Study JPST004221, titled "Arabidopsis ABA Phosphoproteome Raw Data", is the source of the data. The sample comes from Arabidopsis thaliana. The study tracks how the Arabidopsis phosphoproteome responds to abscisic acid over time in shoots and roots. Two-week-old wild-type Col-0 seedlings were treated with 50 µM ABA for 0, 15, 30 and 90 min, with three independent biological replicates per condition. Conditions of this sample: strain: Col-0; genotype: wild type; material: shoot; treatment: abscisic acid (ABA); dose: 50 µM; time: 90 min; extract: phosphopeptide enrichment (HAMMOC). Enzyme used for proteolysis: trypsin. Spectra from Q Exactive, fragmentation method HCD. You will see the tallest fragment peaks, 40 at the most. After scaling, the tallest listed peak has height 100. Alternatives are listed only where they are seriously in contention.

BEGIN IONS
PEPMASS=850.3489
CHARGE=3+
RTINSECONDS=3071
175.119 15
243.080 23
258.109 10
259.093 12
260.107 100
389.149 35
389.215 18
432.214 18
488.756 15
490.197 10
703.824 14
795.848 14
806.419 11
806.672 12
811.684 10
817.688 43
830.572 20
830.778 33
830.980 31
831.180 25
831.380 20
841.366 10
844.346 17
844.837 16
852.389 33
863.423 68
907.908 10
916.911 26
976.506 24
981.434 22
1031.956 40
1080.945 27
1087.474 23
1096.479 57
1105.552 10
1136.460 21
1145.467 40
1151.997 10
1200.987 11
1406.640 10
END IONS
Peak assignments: y1 = 175.119, y8 = 863.423, y8^2 = 432.214, y9 = 976.506, y9^2 = 488.756, y10 = 1105.552, y13 = 1406.640, y13^2 = 703.824, y15^2 = 844.837, y19^2 = 1080.945, y20^2 = 1145.467, y21^3 = 806.672, b2 = 260.107, b3 = 389.149, b4 = 490.197, y15-H3PO4^2 = 795.848, y16-H3PO4^2 = 852.389, y17-H3PO4^2 = 916.911, y18-H3PO4^2 = 981.434, y19-H3PO4^2 = 1031.956, y20-H3PO4^2 = 1096.479, y20-H2O^2 = 1136.460, y21-NH3^2 = 1200.987, b2-NH3 = 243.080, parent-H3PO4^3 = 817.688, parent-H2O^3 = 844.346, int QE = 258.109, int EE = 259.093
ID: MQETEELS[+79.9663]DGDEEIGGEESTKR
Match confidence: 0.99
Next best: none
Error: +3.5 ppm
Matched intensity: 77%
Backbone bonds with an ion: 10 of 21
Observed mass: 2548.025 Da
Order not fixed by the main ion series: E5-L7, S8-D9, G10-E12, G15-K21